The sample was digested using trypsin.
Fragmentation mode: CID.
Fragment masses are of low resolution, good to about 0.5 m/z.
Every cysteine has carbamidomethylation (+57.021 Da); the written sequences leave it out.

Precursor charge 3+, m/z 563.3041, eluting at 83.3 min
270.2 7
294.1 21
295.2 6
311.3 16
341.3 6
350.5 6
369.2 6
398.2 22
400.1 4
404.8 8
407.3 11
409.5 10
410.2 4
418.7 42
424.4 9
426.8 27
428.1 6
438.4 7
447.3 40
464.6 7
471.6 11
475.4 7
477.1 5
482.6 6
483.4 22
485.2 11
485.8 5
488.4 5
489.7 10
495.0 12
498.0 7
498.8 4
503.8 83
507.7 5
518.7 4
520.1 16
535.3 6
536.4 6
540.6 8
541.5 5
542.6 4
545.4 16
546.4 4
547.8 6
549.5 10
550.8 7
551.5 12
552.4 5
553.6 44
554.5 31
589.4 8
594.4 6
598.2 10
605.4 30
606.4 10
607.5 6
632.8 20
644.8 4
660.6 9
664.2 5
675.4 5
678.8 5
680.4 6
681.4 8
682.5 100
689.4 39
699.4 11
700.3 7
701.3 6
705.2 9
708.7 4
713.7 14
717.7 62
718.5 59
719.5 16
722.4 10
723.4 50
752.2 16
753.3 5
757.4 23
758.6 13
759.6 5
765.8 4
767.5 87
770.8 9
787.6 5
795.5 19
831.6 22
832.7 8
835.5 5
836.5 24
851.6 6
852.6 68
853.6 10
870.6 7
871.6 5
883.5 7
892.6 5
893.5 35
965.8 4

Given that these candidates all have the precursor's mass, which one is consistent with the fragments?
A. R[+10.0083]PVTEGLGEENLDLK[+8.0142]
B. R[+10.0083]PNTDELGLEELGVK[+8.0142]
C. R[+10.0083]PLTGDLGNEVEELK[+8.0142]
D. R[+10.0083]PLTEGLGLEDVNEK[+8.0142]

R[+10.0083]PNTDELGLEELGVK[+8.0142], option B.

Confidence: firm, 99%
Fragment ions: y3 = 311.3; y7 2+ = 398.2; y4-NH3 = 407.3; b7 2+ = 418.7; y4 = 424.4; y8 2+ = 426.8; b8 2+ = 447.3; y9 2+ = 483.4; b9-H2O 2+ = 495.0; b9 2+ = 503.8; y10 2+ = 547.8; y5 = 553.6; b5 = 594.4; y11 2+ = 605.4; b11 2+ = 632.8; y6 = 682.5; b12 2+ = 689.4; b13 2+ = 717.7; b6 = 723.4; b14 2+ = 767.5; y7 = 795.5; b7 = 836.5; y8 = 852.6; y8 13C = 853.6; b8 = 893.5; y9 = 965.8